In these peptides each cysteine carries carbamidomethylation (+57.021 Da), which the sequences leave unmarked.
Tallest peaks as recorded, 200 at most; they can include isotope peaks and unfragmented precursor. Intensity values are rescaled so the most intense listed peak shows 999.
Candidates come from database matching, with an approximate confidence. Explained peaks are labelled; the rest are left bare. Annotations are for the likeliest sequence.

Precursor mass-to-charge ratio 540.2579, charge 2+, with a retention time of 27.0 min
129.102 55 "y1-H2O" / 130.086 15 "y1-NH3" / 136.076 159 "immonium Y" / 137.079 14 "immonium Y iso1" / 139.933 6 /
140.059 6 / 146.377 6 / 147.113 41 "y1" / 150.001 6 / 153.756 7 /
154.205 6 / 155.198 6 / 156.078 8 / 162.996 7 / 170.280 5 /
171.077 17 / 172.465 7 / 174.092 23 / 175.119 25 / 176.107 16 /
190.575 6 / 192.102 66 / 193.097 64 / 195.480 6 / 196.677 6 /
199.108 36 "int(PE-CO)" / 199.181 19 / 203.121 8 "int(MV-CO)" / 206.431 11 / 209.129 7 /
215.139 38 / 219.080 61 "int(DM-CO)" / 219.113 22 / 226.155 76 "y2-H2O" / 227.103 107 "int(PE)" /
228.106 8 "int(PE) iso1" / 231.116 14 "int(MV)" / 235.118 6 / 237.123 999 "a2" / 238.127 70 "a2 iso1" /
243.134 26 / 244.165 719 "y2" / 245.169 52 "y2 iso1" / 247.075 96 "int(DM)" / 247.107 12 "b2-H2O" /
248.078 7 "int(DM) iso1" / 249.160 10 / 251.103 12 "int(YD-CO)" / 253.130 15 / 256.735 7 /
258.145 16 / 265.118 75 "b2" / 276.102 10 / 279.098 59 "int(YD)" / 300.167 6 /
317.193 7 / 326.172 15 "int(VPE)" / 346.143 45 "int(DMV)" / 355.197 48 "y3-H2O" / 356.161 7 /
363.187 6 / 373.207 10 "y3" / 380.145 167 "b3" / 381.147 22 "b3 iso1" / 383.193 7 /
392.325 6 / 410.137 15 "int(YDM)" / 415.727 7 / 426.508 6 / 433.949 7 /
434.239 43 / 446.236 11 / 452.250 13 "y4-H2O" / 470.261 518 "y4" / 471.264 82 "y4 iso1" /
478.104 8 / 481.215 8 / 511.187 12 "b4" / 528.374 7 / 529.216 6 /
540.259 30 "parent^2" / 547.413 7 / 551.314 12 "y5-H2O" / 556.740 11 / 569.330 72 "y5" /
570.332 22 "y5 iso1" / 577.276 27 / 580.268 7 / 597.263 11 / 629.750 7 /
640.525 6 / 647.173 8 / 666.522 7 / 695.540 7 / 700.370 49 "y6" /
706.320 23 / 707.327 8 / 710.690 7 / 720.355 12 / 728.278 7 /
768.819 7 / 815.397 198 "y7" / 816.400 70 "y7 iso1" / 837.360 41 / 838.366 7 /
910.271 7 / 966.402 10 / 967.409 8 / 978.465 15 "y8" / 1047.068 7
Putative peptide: TYDMVPEPK
Probability correct: 0.99
PTMs: none
Monoisotopic mass: 1078.5005 Da
Error: +0.7 ppm
Intensity explained: 82%
Backbone bonds with an ion: 8 of 8
Organism: Homo sapiens
Observed mass: 1078.501 Da

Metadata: The sample comes from Homo sapiens. The sample: clinical group: histologically normal; time: adult; material: monocytes; extract: basic reversed-phase peptide fractionation; method: basic reversed-phase fractionation, LTQ Orbitrap Elite; fraction: 26. MS2 fragmentation method: HCD.